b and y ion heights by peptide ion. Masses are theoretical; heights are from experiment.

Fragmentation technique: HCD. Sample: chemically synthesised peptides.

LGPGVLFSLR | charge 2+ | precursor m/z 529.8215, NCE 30
171.113  40 b2
175.119  30 y1
288.203  20 y2
325.187  30 b4
375.235  60 y3
424.255  80 b5
444.769  999 y8^2+
473.279  130 y9^2+
522.303  260 y4
537.340  10 b6
635.388  509 y5
734.456  120 y6
791.477  230 y7
888.530  90 y8
945.552  120 y9

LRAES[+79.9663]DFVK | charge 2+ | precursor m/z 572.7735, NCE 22
147.113  889 y1
246.181  280 y2
270.192  140 b2
393.250  549 y3
470.272  120 b4
508.277  270 y4
752.297  370 b6
875.355  130 y7
899.366  410 b7
998.434  999 b8

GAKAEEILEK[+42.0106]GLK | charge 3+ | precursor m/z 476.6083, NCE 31
129.066  20 b2
147.113  200 y1
257.161  20 b3
260.197  60 y2
293.645  10 b6^2+
317.218  280 y3
328.198  70 b4
365.229  170 y6^2+
457.241  170 b5
487.324  509 y4
586.283  929 b6
616.366  999 y5
650.380  20 y11^2+
699.367  579 b7
729.451  989 y6
812.451  60 b8
842.535  80 y7
941.494  20 b9

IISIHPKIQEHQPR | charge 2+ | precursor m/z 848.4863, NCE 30
175.119  80 y1
227.175  70 b2
272.172  60 y2
314.207  140 b3
400.230  30 y3
427.292  20 b4
518.288  10 y8^2+
537.289  80 y4
564.350  280 b5
566.815  140 y9^2+
635.344  290 y10^2+
661.403  10 b6
666.332  20 y5
691.886  50 y11^2+
712.904  20 b12^2+
735.402  220 y12^2+
789.498  20 b7
791.944  60 y13^2+
794.390  60 y6
902.582  10 b8
907.474  70 y7
1035.569  70 y8
1132.622  999 y9
1159.683  20 b10
1269.681  180 y10
1296.742  10 b11
1424.801  30 b12
1469.797  30 y12

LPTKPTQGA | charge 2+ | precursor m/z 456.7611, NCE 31
147.076  160 y2
211.144  110 b2
275.135  70 y3
400.219  999 y8^2+
473.235  569 y5
601.330  280 y6
702.378  549 y7
799.431  420 y8